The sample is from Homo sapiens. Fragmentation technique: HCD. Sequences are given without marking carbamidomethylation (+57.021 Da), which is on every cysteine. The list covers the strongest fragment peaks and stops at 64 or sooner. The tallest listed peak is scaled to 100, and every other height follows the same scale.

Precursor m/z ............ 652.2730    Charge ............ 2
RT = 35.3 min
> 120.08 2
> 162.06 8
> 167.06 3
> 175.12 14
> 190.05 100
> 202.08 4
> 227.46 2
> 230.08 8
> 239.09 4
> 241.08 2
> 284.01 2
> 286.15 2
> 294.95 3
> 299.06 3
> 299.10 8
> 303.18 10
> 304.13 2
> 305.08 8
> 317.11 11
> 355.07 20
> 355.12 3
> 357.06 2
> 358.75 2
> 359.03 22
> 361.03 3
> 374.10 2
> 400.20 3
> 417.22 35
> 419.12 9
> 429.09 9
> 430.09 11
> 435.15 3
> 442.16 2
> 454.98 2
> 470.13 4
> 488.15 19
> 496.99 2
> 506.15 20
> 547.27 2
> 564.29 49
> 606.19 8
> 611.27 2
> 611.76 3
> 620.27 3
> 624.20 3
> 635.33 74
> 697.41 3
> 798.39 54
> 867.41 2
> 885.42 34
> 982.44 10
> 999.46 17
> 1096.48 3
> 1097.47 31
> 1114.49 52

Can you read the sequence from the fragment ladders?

Neutral mass 1302.531 Da (precursor m/z 652.2730, 2+).

The y-ion series, read from the C-terminus, with a start of 19.018 (water plus a proton):
y1 175.12: +156.10 = R
y2 303.18: +128.06 = Q
y3 417.22: +114.04 = N
y4 564.29: +147.07 = F
y5 635.33: +71.04 = A
y6 798.39: +163.06 = Y
y7 885.42: +87.03 = S
y8 999.46: +114.04 = N
y9 1114.49: +115.03 = D
End of the y ladder to MH+: 189.05 = M(+15.99) with the terminal +42.01

b series, N-terminal residue first, counted from a proton (1.007):
b1 190.05: +189.04 = M(+15.99) with the terminal +42.01
b2 305.08: +115.03 = D
b3 419.12: +114.04 = N
b4 506.15: +87.03 = S

The spectrum is assigned to (ac)-M(ox)DNSYAFNQR, calculated mass 1302.530 Da.

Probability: 0.99
Matched peaks: imm(F) = 120.08 | a1 = 162.06 | y1 = 175.12 | b1 = 190.05 | int. NS = 202.08 | int. DN = 230.08 | b2-CH4SO = 241.08 | y2-NH3 = 286.15 | int. DNS-H2O = 299.10 | y2 = 303.18 | b2 = 305.08 | int. DNS = 317.11 | y3-NH3 = 400.20 | y3 = 417.22 | b3 = 419.12 | b4-CH4SO = 442.16 | b4-H2O = 488.15 | b4 = 506.15 | y4-NH3 = 547.27 | y4 = 564.29 | prec-CH4SO^2 = 620.27 | y5 = 635.33 | y6 = 798.39 | y7-H2O = 867.41 | y7 = 885.42 | y8-NH3 = 982.44 | y8 = 999.46 | y9-H2O = 1096.48 | y9-NH3 = 1097.47 | y9 = 1114.49